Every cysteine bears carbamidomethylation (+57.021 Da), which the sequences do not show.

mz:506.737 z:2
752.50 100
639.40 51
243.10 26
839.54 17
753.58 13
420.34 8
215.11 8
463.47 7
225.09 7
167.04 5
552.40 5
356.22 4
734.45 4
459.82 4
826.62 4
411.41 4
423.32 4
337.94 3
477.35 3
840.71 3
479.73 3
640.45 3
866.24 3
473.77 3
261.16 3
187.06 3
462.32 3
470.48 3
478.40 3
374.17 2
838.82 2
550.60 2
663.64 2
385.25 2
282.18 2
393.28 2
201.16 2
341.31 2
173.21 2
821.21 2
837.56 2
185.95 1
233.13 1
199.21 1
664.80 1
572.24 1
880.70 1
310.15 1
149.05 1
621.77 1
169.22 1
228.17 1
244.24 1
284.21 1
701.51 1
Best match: [Acetyl]-MSLSEFEK
Assignment confidence: fairly high
Monoisotopic mass: 1011.4583 Da | Share of listed intensity explained: 70% | Protein: DNA topoisomerase 4 subunit A (parC, Q45066) | Location: 718-725 | Neutral mass: 1011.459 Da
Fragment annotation:
y3	423.32
y4	552.40
y5	639.40
y6	752.50
y7	839.54
y7++	420.34
b2	261.16
b3	374.17
y6-H2O	734.45
b2-H2O	243.10
b3-H2O	356.22
y5 isotope	640.45
y6 isotope	753.58
y7 isotope	840.71

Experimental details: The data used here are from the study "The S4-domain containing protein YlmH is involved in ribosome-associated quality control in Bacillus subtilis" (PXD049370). Material from Bacillus subtilis subsp. subtilis str. 168 was analysed. Experimental condition: strain: 168; material: cells; medium: LB; extract: anti-FLAG affinity pull-down, in-gel tryptic digest. The peptides result from digestion with trypsin. Mass spectrometer: Q Exactive Plus. The fragment scans are low resolution (about ±0.5 m/z).